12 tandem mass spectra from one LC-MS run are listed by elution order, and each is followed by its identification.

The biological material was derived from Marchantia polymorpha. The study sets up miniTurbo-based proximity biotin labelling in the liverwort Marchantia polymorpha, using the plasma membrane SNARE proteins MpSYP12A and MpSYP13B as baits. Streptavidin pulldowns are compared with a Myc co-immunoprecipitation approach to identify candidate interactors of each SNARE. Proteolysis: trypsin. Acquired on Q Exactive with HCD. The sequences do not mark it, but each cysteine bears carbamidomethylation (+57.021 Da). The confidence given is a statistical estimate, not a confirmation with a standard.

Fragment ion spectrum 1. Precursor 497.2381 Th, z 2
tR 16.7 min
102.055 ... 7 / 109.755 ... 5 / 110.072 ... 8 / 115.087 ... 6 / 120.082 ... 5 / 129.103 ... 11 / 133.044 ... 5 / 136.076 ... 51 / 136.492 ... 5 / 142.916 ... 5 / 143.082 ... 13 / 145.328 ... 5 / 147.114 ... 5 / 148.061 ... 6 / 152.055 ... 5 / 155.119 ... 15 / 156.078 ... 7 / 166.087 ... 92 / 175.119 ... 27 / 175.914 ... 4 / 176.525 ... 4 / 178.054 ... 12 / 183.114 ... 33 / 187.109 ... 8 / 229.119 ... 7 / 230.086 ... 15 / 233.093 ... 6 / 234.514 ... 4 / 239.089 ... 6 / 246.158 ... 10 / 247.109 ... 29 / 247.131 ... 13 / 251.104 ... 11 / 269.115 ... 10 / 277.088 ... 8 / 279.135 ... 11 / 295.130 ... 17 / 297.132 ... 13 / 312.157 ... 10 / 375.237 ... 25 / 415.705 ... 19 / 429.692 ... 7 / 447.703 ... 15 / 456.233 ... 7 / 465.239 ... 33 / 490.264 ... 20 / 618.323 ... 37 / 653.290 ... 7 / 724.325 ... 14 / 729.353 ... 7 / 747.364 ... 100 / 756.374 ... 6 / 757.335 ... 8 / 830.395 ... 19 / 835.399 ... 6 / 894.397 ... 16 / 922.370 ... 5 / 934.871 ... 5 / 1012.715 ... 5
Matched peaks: 747.364 y6, 618.323 y5, 183.114 b2-CH4SO, 465.239 prec-CH4SO++, 247.109 b2, 175.119 y1, 375.237 y3, 490.264 y4, 415.705 y7-CH4SO++, 894.397 y7, 447.703 y7++, 312.157 b3-CH4SO, 729.353 y6-H2O, 102.055 imm. E
Assignment: VM[Oxidation]EQDSLR
ID confidence: 99%
Could also be: none in contention
Modifications: oxidation on M2
Calculated monoisotopic mass: 992.4597 Da
Precursor mass error: +2.0 ppm

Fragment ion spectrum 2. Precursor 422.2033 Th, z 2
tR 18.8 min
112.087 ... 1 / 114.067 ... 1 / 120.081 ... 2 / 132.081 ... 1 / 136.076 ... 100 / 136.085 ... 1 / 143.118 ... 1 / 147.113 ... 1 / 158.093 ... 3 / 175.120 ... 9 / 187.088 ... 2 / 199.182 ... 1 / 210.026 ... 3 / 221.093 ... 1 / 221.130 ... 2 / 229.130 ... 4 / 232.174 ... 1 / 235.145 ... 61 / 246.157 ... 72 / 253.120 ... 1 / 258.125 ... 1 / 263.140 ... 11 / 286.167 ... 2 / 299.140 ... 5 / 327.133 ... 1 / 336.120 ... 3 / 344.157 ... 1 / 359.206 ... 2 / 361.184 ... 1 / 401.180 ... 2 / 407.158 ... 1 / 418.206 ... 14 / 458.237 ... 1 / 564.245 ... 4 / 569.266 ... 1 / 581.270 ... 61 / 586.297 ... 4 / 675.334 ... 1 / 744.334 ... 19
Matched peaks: 136.076 imm. Y, 246.157 y2, 235.145 a2, 581.270 y5, 744.334 y6, 418.206 y4, 263.140 b2, 175.120 y1, 299.140 int. YY-CO, 564.245 y5-NH3, 229.130 y2-NH3, 158.093 y1-NH3, 336.120 int. YGD, 401.180 y4-NH3, 361.184 y3, 407.158 int. YGDA, 221.093 int. YG, 112.087 imm. R-NH3, 344.157 y3-NH3, 327.133 int. YY
Assignment: VYYGDAR
ID confidence: 99%
Could also be: none in contention
Modifications: none
Calculated monoisotopic mass: 842.3923 Da
Precursor mass error: -0.3 ppm

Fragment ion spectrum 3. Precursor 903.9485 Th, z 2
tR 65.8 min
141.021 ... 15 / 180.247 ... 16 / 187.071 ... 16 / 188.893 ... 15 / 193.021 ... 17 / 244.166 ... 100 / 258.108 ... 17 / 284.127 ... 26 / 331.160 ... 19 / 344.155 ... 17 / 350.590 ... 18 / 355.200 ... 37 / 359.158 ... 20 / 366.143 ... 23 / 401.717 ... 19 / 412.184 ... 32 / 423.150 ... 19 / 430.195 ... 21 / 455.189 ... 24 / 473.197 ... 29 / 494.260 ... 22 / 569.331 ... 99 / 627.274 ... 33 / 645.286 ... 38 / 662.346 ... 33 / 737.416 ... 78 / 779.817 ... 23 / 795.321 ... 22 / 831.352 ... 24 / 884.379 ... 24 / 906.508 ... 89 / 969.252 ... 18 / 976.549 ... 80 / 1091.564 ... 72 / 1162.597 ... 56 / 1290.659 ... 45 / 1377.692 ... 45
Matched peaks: 244.166 y2, 569.331 y5, 976.549 y10, 737.416 y7, 1091.564 y11, 1162.597 y12, 1290.659 y14, 1377.692 y15, 645.286 b8, 355.200 y3-H2O, 627.274 b8-H2O, 412.184 b5-H2O, 284.127 b3-H2O, 884.379 b11-H2O, 831.352 b10, 494.260 int. PAPVE, 430.195 b5, 359.158 b4, 331.160 a4, 258.108 int. EGA, 187.071 int. EG
Assignment: ATEGASGAADAPAPAPVEPK
ID confidence: 90%
Could also be: none in contention
Modifications: none
Calculated monoisotopic mass: 1805.8796 Da
Precursor mass error: +1.6 ppm

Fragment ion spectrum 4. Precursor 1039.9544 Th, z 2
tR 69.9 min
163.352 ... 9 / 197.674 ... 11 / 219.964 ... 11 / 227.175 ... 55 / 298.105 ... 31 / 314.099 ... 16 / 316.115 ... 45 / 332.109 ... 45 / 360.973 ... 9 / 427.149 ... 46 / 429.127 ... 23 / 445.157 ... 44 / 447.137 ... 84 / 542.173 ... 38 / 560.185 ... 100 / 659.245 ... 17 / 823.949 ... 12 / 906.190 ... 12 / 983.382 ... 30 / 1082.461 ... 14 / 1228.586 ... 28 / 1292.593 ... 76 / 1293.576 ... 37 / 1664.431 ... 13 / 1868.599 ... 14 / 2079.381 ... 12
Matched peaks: 560.185 b5, 447.137 int. DSED, 1292.593 y12, 427.149 b4-H2O, 332.109 int. DSE, 316.115 b3, 445.157 b4, 542.173 b5-H2O, 298.105 b3-H2O, 983.382 y9, 659.245 b6, 314.099 int. DSE-H2O, 1082.461 y10
Assignment: [Acetyl]-ADSEDVQPLVCDNGSGM[Oxidation]VK
ID confidence: 90%
Could also be: none in contention
Modifications: acetylation on the N-terminus and oxidation on M17
Calculated monoisotopic mass: 2077.8932 Da
Precursor mass error: +0.5 ppm

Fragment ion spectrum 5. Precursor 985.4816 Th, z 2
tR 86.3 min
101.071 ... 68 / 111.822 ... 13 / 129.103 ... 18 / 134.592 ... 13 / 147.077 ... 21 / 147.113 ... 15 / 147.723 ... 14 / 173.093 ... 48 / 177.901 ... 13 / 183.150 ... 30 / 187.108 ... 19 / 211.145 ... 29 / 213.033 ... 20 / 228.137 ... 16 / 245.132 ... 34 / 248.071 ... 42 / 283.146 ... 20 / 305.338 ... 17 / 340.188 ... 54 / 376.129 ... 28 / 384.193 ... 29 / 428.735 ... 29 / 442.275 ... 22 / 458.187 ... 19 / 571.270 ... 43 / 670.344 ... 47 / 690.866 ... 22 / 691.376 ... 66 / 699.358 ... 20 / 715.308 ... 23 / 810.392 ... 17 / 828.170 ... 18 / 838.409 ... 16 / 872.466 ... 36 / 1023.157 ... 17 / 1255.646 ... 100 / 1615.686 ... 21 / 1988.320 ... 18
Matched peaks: 1255.646 y12, 101.071 imm. Q, 340.188 int. PLE, 248.071 b2, 872.466 y8, 376.129 b3, 715.308 b6, 129.103 y1-H2O, 147.113 y1
Assignment: SCQPLEPGTQPLSEVEAK
ID confidence: 90%
Could also be: none in contention
Modifications: only the fixed ones
Calculated monoisotopic mass: 1968.9463 Da
Precursor mass error: +1.2 ppm

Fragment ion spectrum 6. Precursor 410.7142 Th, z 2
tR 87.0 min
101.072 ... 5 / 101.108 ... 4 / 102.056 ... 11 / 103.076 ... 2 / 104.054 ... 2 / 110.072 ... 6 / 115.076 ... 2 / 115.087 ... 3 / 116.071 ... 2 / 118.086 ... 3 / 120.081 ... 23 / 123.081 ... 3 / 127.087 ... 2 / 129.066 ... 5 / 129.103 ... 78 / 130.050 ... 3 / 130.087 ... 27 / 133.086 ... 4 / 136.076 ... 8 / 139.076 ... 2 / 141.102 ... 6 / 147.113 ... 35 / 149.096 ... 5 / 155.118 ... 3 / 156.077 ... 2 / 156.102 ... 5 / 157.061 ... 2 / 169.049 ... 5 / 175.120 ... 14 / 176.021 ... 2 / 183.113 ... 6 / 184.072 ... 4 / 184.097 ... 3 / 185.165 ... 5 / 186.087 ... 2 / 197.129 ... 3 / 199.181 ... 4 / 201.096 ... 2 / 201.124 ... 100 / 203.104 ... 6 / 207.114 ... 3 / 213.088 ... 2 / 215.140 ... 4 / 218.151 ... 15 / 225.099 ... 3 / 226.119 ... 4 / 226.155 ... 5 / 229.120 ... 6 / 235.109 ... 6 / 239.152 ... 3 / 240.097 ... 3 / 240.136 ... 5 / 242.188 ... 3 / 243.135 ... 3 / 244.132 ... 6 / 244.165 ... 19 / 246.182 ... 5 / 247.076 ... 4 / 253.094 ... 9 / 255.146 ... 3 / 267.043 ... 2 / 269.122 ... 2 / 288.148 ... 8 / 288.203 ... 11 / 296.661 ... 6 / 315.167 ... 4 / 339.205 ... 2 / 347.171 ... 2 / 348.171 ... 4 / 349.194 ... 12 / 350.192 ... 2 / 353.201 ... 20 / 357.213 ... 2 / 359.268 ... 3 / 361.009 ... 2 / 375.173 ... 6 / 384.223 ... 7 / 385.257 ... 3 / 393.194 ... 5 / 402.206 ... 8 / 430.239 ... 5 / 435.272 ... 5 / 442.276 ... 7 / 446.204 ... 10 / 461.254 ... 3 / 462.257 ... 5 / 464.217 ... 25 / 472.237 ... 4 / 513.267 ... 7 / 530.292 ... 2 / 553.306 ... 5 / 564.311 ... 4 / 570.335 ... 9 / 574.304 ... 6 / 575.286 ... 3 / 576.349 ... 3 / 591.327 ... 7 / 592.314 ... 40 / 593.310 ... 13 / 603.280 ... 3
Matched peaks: 201.124 a2, 129.103 y1-H2O, 592.314 y5, 147.113 y1, 130.087 y1-NH3, 464.217 y4, 353.201 y6++, 218.151 y2, 349.194 y3, 446.204 y4-H2O, 288.148 y5-NH3++, 402.206 prec-NH3++, 296.661 y5++, 574.304 y5-H2O, 375.173 int. KDM, 229.120 b2, 101.108 imm. K, 472.237 b4, 247.076 int. DM, 603.280 b5, 575.286 y5-NH3, 242.188 int. IK, 104.054 imm. M, 339.205 b3-H2O, 357.213 b3
Assignment: DIKDMAK
ID confidence: 99%
Could also be: none in contention
Modifications: none
Calculated monoisotopic mass: 819.4160 Da
Precursor mass error: -2.7 ppm

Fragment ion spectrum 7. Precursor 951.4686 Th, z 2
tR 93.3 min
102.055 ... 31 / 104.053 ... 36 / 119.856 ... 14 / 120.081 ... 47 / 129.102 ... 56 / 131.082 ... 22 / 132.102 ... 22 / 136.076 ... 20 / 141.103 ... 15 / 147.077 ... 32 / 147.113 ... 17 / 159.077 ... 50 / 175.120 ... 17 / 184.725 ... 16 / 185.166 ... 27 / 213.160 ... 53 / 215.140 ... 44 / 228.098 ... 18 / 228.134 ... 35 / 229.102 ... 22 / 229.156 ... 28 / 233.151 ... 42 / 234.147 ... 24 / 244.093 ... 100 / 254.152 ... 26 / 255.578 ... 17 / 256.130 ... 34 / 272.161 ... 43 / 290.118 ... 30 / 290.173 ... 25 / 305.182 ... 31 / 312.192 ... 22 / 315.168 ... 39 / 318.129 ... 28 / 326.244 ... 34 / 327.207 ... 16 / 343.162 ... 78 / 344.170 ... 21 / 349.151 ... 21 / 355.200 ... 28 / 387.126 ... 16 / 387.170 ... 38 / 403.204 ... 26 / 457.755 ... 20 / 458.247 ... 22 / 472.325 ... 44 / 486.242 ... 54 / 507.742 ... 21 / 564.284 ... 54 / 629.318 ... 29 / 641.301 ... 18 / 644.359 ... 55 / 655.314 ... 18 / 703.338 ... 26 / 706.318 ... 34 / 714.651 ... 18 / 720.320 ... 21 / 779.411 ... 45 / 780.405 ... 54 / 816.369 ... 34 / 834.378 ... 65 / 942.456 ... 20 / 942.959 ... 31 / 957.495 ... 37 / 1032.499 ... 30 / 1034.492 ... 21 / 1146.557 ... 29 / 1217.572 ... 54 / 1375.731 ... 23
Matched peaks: 244.093 b3, 343.162 b4, 129.102 y1-H2O, 644.359 y6, 1217.572 y12, 780.405 y15++, 272.161 int. LAS, 315.168 a4, 957.495 y10, 104.053 imm. M, 228.134 int. GAV, 305.182 y3, 102.055 imm. E, 942.959 prec-NH3++, 254.152 int. LAS-H2O, 234.147 y2, 942.456 prec-H2O++, 147.113 y1
Assignment: DGAVVDKMEGANAPELASK
ID confidence: 90%
Could also be: none in contention
Modifications: none
Calculated monoisotopic mass: 1900.9200 Da
Precursor mass error: +1.4 ppm

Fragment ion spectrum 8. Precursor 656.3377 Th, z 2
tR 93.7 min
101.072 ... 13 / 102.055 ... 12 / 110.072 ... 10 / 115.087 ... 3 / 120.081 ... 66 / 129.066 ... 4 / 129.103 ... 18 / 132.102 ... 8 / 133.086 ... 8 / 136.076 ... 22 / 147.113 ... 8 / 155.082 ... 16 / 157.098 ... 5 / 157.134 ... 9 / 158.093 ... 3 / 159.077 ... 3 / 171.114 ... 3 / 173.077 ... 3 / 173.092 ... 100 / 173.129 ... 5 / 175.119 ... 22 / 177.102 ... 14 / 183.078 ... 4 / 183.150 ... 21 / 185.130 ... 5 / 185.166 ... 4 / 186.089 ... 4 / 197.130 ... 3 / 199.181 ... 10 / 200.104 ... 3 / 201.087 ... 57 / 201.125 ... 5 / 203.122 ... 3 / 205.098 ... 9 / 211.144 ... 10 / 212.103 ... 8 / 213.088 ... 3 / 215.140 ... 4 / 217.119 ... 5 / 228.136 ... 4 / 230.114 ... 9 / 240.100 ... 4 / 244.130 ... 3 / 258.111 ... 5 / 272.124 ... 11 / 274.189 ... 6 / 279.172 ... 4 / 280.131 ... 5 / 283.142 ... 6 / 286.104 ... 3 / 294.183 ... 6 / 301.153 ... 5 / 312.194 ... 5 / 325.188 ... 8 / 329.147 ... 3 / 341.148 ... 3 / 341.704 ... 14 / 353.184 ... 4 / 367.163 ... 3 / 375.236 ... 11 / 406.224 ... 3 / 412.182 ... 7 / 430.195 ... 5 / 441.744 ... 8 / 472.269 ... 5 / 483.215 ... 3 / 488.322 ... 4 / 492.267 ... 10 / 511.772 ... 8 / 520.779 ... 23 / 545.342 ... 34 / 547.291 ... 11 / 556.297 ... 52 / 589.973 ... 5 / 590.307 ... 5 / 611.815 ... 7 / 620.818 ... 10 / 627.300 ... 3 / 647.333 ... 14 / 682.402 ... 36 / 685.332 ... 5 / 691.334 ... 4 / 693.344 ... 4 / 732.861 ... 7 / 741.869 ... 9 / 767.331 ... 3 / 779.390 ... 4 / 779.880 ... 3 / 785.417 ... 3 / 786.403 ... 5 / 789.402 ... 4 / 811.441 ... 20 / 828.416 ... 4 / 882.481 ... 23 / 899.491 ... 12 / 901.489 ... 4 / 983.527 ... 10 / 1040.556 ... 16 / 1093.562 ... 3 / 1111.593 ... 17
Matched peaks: 173.092 a2, 201.087 b2, 556.297 y11++, 682.402 y6, 545.342 y5, 520.779 y10++, 882.481 y8, 175.119 y1, 811.441 y7, 1111.593 y11, 1040.556 y10, 647.333 prec-H2O++, 341.704 y6++, 101.072 int. AG-CO, 102.055 imm. E, 547.291 y11-H2O++, 375.236 y3, 272.124 b3, 492.267 y9++, 620.818 y12++, 983.527 y9, 110.072 imm. H, 230.114 int. AGT, 212.103 int. AGT-H2O, 511.772 y10-H2O++, 441.744 y8++, 412.182 b5-H2O, 611.815 y12-H2O++, 274.189 y2, 430.195 b5, 201.125 int. TV, 173.129 int. TV-CO, 301.153 a4, 258.111 int. EAG, 240.100 int. EAG-H2O, 129.066 int. AG, 488.322 y4, 183.078 b2-H2O, 215.140 int. LT, 159.077 int. GT, 244.130 a3, 329.147 b4, 406.224 y7++, 767.331 b8, 197.130 int. LT-H2O, 158.093 y1-NH3, 171.114 int. GL, 483.215 b6-H2O
Assignment: AEAGTAEHGLTVR
ID confidence: 99%
Could also be: none in contention
Modifications: none
Calculated monoisotopic mass: 1310.6579 Da
Precursor mass error: +2.3 ppm

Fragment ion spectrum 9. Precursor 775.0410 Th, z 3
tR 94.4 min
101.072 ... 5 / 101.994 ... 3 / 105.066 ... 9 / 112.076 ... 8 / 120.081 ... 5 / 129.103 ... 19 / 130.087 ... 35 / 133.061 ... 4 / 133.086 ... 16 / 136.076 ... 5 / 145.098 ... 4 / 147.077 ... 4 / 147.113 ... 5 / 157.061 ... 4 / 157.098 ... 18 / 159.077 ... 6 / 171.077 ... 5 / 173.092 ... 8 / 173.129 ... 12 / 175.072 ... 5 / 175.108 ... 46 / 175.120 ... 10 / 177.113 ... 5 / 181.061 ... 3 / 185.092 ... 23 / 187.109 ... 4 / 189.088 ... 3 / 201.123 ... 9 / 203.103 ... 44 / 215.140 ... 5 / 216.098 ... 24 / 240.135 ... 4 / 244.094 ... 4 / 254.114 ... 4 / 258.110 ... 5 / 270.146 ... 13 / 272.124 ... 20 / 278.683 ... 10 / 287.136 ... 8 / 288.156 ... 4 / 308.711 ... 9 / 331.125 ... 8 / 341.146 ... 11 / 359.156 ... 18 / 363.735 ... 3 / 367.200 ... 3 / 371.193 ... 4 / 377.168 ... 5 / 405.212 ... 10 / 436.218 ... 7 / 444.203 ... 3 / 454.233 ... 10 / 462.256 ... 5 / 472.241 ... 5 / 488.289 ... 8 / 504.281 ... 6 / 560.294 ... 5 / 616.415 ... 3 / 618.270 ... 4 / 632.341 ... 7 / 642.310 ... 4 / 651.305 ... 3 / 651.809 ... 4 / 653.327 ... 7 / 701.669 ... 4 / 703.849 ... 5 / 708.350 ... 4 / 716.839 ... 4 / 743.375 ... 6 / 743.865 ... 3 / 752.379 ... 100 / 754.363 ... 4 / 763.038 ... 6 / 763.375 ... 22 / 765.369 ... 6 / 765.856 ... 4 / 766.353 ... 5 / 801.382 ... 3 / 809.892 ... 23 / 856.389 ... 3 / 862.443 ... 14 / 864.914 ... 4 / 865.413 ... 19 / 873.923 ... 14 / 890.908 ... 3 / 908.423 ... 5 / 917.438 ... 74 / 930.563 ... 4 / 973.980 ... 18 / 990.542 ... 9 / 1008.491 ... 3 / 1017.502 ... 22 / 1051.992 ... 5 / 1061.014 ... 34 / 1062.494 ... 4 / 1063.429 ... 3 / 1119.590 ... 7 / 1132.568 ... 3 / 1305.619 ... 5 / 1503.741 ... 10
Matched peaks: 752.379 y13++, 917.438 b9, 175.108 a2, 203.103 b2, 1061.014 y19++, 216.098 int. SQ, 809.892 y14++, 185.092 b2-H2O, 763.375 y6, 1017.502 y18++, 272.124 b3-H2O, 865.413 y15-NH3++, 973.980 y17++, 359.156 b4-H2O, 873.923 y15++, 862.443 y7, 270.146 int. SSL-H2O, 173.129 int. SL-CO, 341.146 int. QDP, 175.120 y1, 1503.741 y13, 405.212 y3, 201.123 int. SL, 990.542 y8, 331.125 int. SQD, 287.136 y2-NH3, 653.327 y11++, 632.341 y5, 1119.590 y9, 159.077 int. TG, 504.281 y4, 743.375 y13-H2O++, 377.168 b4, 101.072 imm. Q, 1051.992 y19-H2O++, 908.423 y16-H2O++, 560.294 y9++, 472.241 b5-H2O, 175.072 int. SS, 171.077 int. TS-H2O, 703.849 y12++, 864.914 y15-H2O++, 147.077 int. SS-CO, 157.061 int. SS-H2O, 642.310 int. PTGEEK, 288.156 int. SSL, 244.094 int. QD, 1008.491 y18-H2O++, 743.865 y13-NH3++, 801.382 y14-NH3++, 189.088 int. TS
Assignment: TTSSLSQDPTGEEKVMQVTER
ID confidence: 99%
Could also be: none in contention
Modifications: none
Calculated monoisotopic mass: 2322.1009 Da
Precursor mass error: +0.1 ppm

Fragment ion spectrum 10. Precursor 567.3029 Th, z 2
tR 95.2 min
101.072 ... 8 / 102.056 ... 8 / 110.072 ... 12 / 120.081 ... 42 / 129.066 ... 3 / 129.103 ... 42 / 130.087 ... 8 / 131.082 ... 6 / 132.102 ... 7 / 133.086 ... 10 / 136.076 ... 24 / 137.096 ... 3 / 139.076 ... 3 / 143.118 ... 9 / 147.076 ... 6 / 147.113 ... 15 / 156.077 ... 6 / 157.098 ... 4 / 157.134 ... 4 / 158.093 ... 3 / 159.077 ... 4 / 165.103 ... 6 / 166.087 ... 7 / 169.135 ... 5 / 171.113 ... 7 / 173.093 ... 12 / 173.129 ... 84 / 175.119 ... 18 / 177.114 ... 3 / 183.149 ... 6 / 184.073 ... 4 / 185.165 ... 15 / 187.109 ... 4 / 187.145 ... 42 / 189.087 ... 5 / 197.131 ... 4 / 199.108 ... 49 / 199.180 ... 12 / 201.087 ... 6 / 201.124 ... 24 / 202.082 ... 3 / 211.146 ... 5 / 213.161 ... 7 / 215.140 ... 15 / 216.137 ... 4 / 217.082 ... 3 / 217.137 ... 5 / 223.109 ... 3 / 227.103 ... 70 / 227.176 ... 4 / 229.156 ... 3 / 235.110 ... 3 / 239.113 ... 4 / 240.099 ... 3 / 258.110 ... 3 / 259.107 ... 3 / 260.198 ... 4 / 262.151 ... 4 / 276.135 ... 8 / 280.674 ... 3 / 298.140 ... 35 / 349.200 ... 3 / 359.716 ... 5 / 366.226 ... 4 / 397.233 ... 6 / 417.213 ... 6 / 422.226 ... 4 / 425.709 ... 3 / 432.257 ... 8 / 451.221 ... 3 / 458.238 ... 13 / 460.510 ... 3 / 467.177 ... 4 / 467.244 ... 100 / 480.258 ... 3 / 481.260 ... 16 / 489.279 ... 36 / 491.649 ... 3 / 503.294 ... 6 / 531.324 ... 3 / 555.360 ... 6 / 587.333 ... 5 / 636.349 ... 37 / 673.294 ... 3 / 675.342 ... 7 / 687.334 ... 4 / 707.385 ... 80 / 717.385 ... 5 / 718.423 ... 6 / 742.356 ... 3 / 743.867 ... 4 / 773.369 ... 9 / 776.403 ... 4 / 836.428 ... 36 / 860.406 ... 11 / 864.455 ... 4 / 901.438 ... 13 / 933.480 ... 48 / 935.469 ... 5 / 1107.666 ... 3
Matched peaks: 467.244 y9++, 173.129 a2, 707.385 y7, 227.103 int. PE, 199.108 int. PE-CO, 933.480 y9, 120.081 imm. F, 636.349 y6, 489.279 y5, 836.428 y8, 298.140 int. PEA, 201.124 b2, 175.119 y1, 458.238 y9-H2O++, 173.093 int. EA-CO, 143.118 int. GL-CO, 432.257 y4, 276.135 int. AFG, 102.056 imm. E, 171.113 int. GL, 201.087 int. EA, 183.149 int. LP-CO, 211.146 int. LP, 262.151 y2, 158.093 y1-NH3
Assignment: SLPEAFGGLSR
ID confidence: 99%
Could also be: none in contention
Modifications: none
Calculated monoisotopic mass: 1132.5877 Da
Precursor mass error: +3.2 ppm

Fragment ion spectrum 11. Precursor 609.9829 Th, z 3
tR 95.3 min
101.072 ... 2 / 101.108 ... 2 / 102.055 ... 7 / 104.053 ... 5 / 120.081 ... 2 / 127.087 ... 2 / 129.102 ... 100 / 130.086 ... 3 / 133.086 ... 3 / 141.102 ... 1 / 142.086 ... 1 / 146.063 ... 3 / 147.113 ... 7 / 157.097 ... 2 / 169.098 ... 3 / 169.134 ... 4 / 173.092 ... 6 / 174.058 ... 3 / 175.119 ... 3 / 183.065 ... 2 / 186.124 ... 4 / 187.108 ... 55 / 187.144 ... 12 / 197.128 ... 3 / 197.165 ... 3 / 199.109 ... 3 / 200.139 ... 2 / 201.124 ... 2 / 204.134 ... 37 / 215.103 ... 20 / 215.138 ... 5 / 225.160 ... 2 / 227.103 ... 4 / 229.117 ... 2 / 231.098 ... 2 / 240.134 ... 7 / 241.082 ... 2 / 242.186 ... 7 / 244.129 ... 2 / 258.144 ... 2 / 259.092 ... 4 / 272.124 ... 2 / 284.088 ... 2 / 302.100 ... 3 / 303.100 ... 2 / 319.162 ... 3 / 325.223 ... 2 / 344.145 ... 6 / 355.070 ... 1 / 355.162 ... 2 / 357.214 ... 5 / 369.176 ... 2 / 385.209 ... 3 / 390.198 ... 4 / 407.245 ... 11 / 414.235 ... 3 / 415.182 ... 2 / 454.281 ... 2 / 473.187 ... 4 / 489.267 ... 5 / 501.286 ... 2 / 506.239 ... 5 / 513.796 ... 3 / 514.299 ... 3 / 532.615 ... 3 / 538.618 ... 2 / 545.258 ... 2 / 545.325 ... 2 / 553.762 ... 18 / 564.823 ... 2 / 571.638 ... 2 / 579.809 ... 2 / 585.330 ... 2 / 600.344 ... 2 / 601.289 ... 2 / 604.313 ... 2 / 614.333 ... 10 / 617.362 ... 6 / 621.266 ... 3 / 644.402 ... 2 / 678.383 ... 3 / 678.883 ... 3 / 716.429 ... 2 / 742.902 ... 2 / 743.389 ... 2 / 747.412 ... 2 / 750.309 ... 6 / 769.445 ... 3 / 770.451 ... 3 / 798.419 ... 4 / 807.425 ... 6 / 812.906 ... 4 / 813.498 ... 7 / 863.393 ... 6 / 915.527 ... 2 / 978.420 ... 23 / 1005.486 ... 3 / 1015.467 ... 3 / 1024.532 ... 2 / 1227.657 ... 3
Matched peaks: 129.102 y1-H2O, 187.108 a2, 204.134 y2, 215.103 b2, 407.245 y8++, 614.333 y12++, 147.113 y1, 102.055 imm. E, 344.145 b3, 617.362 y6, 807.425 y15++, 489.267 y5, 812.906 b15++, 186.124 y2-H2O, 798.419 y15-H2O++, 390.198 y4, 473.187 b4, 130.086 y1-NH3, 678.883 y13++ M+1, 678.383 y13++, 385.209 int. STPV, 319.162 y3, 1015.467 b9, 414.235 int. KVAD, 1227.657 y12, 716.429 y7, 742.902 y14++, 325.223 int. PVK, 604.313 prec-NH3+++, 601.289 b5, 571.638 y16+++, 415.182 int. PEST, 101.108 imm. K, 501.286 y10++, 538.618 y15+++
Assignment: DVEEKPESTPVKVADGK
ID confidence: 99%
Could also be: none in contention
Modifications: none
Calculated monoisotopic mass: 1826.9262 Da
Precursor mass error: +0.4 ppm

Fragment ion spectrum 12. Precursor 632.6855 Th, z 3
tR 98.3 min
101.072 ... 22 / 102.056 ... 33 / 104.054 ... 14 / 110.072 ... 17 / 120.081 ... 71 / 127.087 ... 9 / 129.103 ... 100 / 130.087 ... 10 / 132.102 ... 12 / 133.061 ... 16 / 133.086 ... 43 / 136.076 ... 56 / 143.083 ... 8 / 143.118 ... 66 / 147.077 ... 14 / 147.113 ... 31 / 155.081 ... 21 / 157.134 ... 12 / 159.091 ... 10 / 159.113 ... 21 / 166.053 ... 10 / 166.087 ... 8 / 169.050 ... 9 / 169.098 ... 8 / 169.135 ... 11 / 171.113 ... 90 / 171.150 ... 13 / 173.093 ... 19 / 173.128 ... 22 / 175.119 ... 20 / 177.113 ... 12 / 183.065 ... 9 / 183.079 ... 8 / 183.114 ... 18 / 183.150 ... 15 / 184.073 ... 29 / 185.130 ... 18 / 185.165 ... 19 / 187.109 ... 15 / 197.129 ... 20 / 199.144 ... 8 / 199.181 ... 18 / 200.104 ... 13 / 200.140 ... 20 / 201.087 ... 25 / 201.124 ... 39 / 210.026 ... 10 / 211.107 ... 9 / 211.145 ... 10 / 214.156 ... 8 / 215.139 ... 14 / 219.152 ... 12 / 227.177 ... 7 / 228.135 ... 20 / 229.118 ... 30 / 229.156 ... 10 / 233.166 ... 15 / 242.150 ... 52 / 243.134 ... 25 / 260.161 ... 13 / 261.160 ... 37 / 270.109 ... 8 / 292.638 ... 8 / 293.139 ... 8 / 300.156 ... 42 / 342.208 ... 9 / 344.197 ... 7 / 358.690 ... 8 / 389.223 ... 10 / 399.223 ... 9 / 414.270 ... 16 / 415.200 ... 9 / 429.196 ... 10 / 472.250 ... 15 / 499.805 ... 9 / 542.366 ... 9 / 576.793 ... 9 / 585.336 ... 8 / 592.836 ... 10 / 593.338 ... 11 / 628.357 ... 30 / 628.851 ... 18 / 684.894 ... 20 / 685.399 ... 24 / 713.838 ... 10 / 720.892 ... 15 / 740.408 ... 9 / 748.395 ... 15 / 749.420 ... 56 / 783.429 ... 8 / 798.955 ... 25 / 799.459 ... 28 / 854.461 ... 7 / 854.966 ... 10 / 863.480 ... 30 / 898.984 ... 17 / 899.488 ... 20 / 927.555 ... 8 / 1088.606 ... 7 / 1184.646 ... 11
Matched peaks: 129.103 y1-H2O, 171.113 b2, 143.118 a2, 749.420 y15++, 300.156 b3, 102.056 imm. E, 147.113 y1, 628.357 y13++, 863.480 y17++, 799.459 y16++ M+1, 798.955 y16++, 685.399 y14++ M+1, 899.488 y18++ M+1, 684.894 y14++, 898.984 y18++, 1184.646 y12, 593.338 y12++ M+1, 130.087 y1-NH3, 429.196 int. AEVE, 592.836 y12++, 854.966 y17-NH3++, 542.366 y5, 740.408 y15-H2O++, 499.805 y10++, 399.223 b4, 927.555 y9, 783.429 b8, 854.461 y17-H2O++
Assignment: VAEVELAADAGEKAPVAKK
ID confidence: 99%
Could also be: none in contention
Modifications: none
Calculated monoisotopic mass: 1895.0364 Da
Precursor mass error: -0.9 ppm